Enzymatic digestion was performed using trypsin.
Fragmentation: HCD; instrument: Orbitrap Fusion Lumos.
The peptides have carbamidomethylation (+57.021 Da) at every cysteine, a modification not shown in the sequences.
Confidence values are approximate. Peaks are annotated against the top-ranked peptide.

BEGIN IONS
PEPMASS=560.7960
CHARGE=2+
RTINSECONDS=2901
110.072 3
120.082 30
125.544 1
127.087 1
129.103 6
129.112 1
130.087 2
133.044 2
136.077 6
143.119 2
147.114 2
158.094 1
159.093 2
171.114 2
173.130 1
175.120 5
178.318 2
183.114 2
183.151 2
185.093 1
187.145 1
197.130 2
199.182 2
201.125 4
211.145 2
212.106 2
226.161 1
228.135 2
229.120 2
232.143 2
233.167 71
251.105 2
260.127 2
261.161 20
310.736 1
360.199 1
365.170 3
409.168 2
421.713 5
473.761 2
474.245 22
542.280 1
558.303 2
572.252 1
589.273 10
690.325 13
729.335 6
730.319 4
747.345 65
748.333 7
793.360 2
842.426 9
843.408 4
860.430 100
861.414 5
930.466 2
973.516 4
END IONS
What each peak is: 175.120 y1, 232.143 y2, 360.199 y3, 474.245 y4, 589.273 y5, 690.325 y6, 747.345 y7, 860.430 y8, 973.516 y9, 261.161 b2, 158.094 y1-NH3, 572.252 y5-NH3, 729.335 y7-H2O, 730.319 y7-NH3, 365.170 y7-H2O^2, 842.426 y8-H2O, 843.408 y8-NH3, 421.713 y8-H2O^2, 233.167 a2, 143.119 int LG-CO, 171.114 int LG, 120.082 imm(F)
Possible identities:
  FILGTDNQGR (almost certain, 99%)
Precursor error: +9.1 ppm
Bonds covered: 9 of 9
Residues whose order the peaks leave open: none